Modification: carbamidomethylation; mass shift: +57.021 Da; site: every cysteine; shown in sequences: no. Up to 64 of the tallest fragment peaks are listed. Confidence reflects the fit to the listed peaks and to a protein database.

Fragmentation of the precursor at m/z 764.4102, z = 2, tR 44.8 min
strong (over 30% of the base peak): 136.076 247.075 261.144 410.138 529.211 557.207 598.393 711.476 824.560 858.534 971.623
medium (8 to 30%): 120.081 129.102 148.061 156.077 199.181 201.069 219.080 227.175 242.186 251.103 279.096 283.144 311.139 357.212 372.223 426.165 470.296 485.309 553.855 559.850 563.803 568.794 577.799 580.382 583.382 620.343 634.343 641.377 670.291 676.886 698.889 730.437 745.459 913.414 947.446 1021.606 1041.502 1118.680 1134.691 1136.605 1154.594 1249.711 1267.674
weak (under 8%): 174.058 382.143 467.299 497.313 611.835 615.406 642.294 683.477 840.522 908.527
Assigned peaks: 148.061 (y1); 261.144 (y2); 615.406 (y5); 730.437 (y6); 858.534 (y7); 971.623 (y8); 1118.680 (y9); 559.850 (y9(2+)); 641.377 (y10(2+)); 698.889 (y11(2+)); 247.075 (b2); 410.138 (b3); 557.207 (b4); 670.291 (b5); 913.414 (b7); 1041.502 (b8); 1154.594 (b9); 577.799 (b9(2+)); 1267.674 (b10); 634.343 (b10(2+)); 357.212 (y6-NH3(2+)); 840.522 (y7-H2O); 568.794 (b9-H2O(2+)); 219.080 (a2); 382.143 (a3); 529.211 (a4); 642.294 (a5); 199.181 (internal LL-CO); 227.175 (internal LL); 242.186 (internal IK); 251.103 (internal DY-CO); 279.096 (internal DY); 283.144 (internal YF-CO); 311.139 (internal YF); 372.223 (internal KDK); 426.165 (internal DYF); 470.296 (internal DKLL); 485.309 (internal IKDK); 120.081 (F immonium); 136.076 (Y immonium)
Best candidate: MDYFIKDKLLLE
Posterior probability: 99%
Monoisotopic mass: 1526.8055 Da
Error: +0.3 ppm
Share of listed intensity explained: 71%
Bond coverage: 11 of 11
Observed mass: 1526.806 Da
Residues the ladder does not order: none

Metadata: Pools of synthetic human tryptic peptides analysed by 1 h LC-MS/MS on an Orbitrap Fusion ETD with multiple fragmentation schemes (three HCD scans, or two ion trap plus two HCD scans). Sample conditions: run type: standard. The peptide ions were fragmented by HCD. The sample consists of synthetic peptides.